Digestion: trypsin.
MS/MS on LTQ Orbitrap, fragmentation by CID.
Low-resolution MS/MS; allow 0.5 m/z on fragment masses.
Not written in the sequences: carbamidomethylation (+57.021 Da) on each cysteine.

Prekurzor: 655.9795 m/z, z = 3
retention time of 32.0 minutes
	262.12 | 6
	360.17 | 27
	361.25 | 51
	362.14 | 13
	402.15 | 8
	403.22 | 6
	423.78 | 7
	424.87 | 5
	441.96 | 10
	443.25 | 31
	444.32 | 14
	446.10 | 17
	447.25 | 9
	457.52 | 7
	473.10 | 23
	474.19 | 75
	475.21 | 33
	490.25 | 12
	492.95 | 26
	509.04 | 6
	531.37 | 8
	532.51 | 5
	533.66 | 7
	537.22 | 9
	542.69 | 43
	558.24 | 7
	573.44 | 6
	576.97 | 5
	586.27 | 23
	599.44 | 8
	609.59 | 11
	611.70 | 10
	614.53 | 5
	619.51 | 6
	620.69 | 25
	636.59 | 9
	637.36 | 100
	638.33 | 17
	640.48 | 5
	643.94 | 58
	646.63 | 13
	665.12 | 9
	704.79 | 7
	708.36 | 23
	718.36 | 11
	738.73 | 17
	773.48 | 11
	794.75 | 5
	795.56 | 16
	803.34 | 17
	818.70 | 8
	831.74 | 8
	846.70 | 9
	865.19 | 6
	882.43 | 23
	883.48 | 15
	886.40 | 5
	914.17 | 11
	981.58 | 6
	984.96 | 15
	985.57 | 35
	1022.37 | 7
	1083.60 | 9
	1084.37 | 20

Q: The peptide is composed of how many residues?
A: Peptide length = 18 residues.

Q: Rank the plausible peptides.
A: VTEIDCPVAVSSAFEGER
Certainty: 99%
Also possible: nothing close

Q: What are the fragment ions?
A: y3 at 361.25 | y3 isotope at 362.14 | y8++ at 441.96 | b4 at 443.25 | y4 at 490.25 | b10++ at 542.69 | b5 at 558.24 | b11++ at 586.27 | y5 at 637.36 | y5 isotope at 638.33 | y13++ at 704.79 | y6 at 708.36 | b6 at 718.36 | b15++ at 803.34 | y8 at 882.43 | y9 at 981.58 | b9 at 985.57

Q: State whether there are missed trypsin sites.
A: Missed sites: 0.